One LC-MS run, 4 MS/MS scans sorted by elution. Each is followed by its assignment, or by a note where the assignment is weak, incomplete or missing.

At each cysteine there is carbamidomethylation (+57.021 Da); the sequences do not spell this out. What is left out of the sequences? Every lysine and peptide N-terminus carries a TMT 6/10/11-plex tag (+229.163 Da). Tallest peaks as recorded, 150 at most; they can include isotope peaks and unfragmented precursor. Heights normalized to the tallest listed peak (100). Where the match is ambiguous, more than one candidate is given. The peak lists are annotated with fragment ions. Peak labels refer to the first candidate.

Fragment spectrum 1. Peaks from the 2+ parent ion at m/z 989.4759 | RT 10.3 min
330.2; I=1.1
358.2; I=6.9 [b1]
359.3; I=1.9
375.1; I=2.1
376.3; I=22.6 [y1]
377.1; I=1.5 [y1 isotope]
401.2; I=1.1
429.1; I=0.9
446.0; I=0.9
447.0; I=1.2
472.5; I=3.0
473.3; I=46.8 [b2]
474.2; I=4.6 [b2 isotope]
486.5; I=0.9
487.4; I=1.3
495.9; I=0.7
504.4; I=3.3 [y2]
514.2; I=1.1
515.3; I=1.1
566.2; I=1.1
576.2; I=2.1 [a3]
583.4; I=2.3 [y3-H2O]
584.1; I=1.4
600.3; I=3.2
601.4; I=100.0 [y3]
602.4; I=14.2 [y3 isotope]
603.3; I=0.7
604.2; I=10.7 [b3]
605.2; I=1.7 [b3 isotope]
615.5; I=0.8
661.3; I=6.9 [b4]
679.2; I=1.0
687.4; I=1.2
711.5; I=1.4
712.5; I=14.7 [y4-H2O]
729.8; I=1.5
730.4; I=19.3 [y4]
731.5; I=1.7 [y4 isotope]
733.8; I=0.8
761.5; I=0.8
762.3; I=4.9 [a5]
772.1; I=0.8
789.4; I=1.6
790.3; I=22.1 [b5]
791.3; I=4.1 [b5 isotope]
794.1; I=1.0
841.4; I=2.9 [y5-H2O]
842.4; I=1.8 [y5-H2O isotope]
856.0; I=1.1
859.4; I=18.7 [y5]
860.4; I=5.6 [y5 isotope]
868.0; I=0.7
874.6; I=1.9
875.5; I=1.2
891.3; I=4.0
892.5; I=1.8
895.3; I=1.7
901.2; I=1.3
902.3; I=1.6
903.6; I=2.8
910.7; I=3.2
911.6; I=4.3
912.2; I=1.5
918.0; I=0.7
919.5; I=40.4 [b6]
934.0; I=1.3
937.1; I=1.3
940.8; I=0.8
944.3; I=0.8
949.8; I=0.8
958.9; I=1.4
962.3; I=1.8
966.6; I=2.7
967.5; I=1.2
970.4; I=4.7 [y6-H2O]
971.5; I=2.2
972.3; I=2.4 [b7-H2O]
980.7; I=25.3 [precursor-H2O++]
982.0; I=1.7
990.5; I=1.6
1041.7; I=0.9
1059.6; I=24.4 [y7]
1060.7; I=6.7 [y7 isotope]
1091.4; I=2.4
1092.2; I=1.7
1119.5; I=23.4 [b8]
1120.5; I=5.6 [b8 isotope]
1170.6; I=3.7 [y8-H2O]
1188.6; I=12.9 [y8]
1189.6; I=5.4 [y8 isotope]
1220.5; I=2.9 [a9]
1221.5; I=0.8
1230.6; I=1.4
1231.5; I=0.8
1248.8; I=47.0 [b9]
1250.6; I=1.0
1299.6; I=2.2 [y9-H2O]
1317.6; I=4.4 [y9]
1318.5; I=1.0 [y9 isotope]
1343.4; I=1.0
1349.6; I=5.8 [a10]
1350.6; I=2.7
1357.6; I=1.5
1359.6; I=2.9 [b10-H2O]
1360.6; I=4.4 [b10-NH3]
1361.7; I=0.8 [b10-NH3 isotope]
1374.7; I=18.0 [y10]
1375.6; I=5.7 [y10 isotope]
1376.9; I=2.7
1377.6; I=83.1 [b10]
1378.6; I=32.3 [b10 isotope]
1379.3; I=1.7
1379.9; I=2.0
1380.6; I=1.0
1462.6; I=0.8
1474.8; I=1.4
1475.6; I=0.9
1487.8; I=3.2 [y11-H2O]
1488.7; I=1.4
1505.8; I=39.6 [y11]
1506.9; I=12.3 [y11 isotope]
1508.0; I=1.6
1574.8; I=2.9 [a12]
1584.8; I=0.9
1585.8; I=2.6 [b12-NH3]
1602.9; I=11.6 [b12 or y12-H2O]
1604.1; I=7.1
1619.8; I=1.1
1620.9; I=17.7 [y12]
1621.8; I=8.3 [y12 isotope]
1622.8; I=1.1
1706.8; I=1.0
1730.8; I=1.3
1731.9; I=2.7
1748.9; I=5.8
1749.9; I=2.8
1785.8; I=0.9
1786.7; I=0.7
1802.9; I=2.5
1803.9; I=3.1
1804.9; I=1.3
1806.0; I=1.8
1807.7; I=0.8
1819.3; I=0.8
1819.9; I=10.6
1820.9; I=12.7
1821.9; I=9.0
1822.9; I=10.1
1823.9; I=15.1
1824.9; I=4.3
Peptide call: QDMGEEAEEEPQK, confident, 99%
Modifications: only the fixed ones
Chemical formula: C76[13C]8H134N18[15N]2O32S

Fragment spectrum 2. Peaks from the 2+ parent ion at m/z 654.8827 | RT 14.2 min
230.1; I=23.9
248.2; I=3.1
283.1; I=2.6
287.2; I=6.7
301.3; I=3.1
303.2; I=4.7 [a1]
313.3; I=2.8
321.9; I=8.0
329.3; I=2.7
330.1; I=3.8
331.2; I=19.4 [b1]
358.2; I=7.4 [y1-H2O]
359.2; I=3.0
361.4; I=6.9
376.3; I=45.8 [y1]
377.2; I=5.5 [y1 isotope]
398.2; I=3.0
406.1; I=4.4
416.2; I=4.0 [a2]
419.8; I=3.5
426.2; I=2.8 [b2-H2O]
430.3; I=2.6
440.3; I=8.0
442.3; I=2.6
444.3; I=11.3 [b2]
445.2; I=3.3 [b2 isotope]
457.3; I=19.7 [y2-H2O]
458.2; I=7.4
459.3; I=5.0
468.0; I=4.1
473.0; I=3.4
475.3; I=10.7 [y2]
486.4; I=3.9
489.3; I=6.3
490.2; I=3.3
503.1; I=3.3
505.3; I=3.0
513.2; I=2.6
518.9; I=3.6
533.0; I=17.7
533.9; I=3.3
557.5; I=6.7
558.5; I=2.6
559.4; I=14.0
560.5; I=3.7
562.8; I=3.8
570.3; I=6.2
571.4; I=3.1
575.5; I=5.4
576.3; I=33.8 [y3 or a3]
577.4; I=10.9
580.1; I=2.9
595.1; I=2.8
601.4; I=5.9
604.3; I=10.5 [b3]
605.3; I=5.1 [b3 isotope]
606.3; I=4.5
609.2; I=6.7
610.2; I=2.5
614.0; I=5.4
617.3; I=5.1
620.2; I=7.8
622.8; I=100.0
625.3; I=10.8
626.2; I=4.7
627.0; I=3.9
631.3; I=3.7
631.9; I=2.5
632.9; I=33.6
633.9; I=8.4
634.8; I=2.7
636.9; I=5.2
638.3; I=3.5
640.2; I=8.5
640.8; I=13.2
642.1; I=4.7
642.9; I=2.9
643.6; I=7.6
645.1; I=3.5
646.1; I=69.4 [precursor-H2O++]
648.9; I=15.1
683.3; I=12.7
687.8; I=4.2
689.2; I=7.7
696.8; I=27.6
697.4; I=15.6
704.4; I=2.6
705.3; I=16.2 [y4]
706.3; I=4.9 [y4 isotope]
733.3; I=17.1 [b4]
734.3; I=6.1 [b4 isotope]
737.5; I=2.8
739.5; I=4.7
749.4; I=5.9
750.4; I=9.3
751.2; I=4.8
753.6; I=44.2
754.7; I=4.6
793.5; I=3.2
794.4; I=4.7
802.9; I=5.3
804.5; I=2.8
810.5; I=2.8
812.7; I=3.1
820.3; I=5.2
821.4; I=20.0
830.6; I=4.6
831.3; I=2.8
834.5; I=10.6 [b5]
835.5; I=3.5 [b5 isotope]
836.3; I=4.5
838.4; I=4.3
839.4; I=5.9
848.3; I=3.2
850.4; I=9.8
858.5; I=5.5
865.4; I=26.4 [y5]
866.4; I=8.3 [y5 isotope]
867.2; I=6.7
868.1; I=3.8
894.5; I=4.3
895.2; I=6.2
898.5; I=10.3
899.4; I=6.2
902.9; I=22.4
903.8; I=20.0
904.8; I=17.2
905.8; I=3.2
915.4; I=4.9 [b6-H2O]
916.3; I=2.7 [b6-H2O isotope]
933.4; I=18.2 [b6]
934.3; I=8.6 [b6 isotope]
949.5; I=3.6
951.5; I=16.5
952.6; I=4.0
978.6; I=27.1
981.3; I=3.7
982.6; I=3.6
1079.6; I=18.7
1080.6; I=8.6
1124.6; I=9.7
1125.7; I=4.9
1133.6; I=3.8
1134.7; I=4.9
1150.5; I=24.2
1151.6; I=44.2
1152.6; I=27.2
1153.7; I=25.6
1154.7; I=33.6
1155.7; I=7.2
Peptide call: TLCETVK, confident, 98%
Modifications: only the fixed ones
Chemical formula: C51[13C]8H103N11[15N]2O17S

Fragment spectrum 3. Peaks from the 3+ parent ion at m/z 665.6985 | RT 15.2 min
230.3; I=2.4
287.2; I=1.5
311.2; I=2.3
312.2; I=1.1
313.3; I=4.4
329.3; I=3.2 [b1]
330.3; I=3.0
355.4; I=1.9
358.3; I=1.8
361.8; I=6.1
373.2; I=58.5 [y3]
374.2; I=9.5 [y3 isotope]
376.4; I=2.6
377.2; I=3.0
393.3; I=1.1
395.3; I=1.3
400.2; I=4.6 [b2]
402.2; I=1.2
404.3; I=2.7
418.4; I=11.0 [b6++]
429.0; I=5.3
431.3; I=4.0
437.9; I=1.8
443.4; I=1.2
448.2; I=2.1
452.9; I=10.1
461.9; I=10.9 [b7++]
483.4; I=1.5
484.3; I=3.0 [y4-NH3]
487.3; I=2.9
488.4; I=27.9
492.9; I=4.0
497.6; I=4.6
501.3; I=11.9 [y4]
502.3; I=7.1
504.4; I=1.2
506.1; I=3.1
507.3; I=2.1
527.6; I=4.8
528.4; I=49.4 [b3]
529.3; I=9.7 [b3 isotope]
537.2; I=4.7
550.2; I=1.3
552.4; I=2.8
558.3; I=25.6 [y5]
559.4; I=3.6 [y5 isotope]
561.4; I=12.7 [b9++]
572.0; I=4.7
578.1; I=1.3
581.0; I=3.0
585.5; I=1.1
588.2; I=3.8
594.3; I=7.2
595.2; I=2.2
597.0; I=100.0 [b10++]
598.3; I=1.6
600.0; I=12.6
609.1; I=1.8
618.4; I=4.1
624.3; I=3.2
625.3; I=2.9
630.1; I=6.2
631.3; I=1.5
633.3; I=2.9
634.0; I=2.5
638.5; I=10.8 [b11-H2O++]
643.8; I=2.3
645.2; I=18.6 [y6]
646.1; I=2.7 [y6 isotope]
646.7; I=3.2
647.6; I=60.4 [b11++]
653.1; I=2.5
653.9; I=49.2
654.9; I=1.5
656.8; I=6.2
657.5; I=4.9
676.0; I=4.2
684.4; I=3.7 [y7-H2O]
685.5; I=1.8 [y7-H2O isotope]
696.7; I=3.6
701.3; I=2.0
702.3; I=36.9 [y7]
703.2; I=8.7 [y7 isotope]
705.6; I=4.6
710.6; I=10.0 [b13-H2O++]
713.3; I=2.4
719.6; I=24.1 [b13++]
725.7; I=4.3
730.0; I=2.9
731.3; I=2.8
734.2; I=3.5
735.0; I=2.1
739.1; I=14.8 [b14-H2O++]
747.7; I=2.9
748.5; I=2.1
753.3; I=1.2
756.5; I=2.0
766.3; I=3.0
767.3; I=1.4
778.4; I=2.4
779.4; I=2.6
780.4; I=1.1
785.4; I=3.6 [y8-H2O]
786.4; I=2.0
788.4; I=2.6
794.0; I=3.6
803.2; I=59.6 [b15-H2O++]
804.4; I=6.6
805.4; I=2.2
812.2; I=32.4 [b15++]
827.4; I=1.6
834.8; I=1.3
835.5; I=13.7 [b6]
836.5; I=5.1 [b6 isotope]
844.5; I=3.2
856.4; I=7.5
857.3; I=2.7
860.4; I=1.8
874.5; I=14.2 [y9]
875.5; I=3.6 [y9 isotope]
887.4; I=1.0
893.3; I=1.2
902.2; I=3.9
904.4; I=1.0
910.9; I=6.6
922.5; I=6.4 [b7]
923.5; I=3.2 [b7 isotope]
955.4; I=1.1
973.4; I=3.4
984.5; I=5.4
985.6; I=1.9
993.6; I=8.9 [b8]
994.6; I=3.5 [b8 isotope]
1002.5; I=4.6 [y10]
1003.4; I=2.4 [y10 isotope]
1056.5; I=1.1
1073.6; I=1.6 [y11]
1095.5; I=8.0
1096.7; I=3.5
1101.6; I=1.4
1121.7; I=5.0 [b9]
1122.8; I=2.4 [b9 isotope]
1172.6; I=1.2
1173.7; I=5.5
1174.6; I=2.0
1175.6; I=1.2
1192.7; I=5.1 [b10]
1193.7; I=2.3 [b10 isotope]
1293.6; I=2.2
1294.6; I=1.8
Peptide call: VAQPPLSAQATGSGQPTR, confident, 99%
Modifications: only the fixed ones
Chemical formula: C82[13C]4H144N25[15N]O28

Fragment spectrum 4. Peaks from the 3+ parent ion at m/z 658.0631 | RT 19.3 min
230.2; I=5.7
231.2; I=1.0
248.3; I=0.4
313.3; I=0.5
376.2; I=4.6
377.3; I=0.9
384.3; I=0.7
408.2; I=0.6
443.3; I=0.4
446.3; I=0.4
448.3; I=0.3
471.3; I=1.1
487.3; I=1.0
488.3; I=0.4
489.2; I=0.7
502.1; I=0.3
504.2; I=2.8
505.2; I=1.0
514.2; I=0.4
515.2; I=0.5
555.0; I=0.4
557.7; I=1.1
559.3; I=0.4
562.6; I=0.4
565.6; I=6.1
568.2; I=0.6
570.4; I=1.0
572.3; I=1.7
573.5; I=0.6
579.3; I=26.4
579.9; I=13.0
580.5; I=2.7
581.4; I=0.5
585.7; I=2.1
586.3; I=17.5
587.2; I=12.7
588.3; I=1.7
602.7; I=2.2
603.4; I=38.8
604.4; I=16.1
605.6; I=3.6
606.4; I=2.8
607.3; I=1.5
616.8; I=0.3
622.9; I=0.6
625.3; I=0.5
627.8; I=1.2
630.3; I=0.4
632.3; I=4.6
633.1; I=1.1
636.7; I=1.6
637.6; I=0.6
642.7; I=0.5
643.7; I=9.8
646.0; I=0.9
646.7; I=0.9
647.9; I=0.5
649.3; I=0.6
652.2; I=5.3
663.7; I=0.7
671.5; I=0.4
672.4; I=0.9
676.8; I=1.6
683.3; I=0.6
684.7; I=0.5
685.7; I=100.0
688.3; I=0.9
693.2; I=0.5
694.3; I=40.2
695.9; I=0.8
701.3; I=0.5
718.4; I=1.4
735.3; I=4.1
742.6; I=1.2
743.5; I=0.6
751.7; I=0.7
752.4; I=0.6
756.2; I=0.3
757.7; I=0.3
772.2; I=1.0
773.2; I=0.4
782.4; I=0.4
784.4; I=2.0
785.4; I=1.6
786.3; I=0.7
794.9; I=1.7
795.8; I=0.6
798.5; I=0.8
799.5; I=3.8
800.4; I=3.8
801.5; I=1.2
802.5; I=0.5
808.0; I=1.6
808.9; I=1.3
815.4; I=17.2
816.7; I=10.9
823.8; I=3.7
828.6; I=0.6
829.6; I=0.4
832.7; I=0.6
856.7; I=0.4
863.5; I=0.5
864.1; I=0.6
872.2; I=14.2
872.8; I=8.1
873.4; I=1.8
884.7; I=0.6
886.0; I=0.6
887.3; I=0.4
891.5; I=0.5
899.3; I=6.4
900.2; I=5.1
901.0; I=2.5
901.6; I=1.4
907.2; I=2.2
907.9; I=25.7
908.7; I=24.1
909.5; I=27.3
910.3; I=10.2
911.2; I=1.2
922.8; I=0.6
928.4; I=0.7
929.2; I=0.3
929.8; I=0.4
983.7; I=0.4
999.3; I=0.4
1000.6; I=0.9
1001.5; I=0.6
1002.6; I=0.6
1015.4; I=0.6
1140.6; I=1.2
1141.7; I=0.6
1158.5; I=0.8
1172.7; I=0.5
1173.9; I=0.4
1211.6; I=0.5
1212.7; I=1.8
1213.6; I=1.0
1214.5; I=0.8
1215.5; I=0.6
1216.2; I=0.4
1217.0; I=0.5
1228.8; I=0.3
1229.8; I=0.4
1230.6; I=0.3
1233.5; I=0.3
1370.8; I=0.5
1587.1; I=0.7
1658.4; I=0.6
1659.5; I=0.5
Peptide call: no reliable match

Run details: The sample material stems from Homo sapiens. Recorded for this sample: material: cells (streptavidin-enriched proximity-labeled proteins); genotype: doxycycline-inducible AT1R-APEX overexpression; extract: biotin-streptavidin enrichment; method: TMT multiplexed labeling, Orbitrap. Proteins were proteolysed with trypsin. Peptides were fragmented with CID. Fragment tolerance: 0.5 m/z.